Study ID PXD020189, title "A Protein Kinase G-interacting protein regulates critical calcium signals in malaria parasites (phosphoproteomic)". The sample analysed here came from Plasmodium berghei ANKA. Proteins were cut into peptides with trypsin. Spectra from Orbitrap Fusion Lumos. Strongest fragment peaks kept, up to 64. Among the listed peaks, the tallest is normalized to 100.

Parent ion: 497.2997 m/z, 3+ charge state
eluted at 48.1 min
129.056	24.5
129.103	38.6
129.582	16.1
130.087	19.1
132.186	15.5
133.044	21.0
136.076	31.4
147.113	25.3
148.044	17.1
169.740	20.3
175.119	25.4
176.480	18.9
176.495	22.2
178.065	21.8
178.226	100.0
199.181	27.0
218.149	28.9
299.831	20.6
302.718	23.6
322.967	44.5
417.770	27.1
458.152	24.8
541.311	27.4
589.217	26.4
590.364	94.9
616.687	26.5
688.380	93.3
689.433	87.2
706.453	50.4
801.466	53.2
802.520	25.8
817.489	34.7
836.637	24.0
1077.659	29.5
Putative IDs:
  KGNQLFIVSSLKR, 90%
PTMs: none; Calculated monoisotopic mass: 1488.8776 Da; Bonds covered: 5 of 12; Protein: U3 small nucleolar RNA-associated protein 21, putative (PBANKA_1134000, A0A509ASZ2); Taxon: Plasmodium berghei
Peak labels: [(175.119, "y1"), (541.311, "b5"), (590.364, "y5"), (688.380, "b6"), (689.433, "y6"), (801.466, "b7"), (802.520, "y7")]